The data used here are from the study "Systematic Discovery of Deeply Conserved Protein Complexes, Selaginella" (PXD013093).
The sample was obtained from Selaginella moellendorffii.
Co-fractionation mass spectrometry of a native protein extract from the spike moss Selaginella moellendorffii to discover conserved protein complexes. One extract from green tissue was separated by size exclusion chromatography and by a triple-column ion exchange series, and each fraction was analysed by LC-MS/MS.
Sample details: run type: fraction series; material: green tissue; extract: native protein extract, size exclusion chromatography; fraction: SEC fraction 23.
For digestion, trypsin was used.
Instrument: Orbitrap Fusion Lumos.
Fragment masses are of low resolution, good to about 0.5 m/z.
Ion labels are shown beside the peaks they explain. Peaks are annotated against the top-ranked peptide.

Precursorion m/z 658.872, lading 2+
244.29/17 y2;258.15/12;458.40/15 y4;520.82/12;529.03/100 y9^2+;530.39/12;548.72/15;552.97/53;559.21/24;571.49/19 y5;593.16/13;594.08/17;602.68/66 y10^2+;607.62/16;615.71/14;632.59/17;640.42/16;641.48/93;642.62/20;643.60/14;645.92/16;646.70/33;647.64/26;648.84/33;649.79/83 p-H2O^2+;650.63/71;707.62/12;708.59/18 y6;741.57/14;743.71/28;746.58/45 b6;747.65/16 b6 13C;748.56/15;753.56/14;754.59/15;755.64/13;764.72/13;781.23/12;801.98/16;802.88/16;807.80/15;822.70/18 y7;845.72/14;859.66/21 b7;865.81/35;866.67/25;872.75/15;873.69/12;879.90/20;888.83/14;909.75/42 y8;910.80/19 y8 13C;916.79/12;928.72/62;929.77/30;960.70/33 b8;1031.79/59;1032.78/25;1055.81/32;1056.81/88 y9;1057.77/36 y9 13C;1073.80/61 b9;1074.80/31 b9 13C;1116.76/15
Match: IFFSNHLTLPK
Est. probability: 0.99
Modified residues: none | Theoretical neutral mass: 1315.7289 Da | Explained intensity: 40% | Residues the ladder does not order: P10-K11